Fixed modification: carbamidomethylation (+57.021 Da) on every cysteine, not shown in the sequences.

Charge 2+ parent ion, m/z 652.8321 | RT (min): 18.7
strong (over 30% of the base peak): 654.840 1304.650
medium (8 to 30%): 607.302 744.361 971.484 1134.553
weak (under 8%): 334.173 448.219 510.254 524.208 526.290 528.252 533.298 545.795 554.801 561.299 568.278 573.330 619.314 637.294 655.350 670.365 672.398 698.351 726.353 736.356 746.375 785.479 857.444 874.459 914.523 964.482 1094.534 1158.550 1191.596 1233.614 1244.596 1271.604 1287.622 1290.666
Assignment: AVYNLHPSFEK
P(correct): 0.99
PTMs: none | Formula: C61H89N15O17 | Mass error: -4.9 ppm | Share of listed intensity explained: 62% | Bond coverage: 8 of 10 | From protein: YEATS domain-containing protein (PDIGIT_LOCUS5798, A0A9W4UAN2) | Position in protein: 150-160 | Residues the ladder does not order: S8-E10
Peaks accounted for: [(510.254, "y4"), (607.302, "y5"), (744.361, "y6"), (857.444, "y7"), (971.484, "y8"), (1134.553, "y9"), (1233.614, "y10"), (334.173, "b3"), (448.219, "b4"), (561.299, "b5"), (698.351, "b6"), (1158.550, "b10"), (726.353, "y6-H2O"), (670.365, "a6"), (1304.650, "prec"), (528.252, "internal-YNLH")]

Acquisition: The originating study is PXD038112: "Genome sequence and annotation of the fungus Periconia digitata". Source species: Periconia digitata. Sample conditions: strain: Y3 (CNCM I-4278); material: mycelium. The digestion used trypsin. For these measurements the instrument was timsTOF Pro.